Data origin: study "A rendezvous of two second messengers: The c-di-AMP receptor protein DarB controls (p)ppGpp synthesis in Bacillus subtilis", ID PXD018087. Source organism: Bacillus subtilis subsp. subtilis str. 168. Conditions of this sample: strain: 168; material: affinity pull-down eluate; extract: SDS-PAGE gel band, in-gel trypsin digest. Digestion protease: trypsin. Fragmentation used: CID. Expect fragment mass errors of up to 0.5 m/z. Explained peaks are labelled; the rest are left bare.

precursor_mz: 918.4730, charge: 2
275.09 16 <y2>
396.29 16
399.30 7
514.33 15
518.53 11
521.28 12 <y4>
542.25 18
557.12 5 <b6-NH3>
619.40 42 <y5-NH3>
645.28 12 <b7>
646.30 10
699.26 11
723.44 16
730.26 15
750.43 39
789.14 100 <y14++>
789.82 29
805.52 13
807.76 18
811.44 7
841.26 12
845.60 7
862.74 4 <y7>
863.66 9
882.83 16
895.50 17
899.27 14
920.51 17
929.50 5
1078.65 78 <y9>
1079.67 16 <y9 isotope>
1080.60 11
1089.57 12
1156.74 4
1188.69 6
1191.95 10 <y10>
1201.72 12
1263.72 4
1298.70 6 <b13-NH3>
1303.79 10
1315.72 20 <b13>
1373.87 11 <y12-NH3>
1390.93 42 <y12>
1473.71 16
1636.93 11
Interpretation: SGDGEQAISELLDVFKK
Probability: 99%
Mods: none
Molecular formula: C80H130N20O29
Theoretical neutral mass: 1834.9313 Da
Taxon: Bacillus subtilis
Precursor neutral mass: 1834.931 Da
Order not shown by the fragments: S1-D3, G4-E5, Q6-A7, S9-E10, L11-D13, V14-F15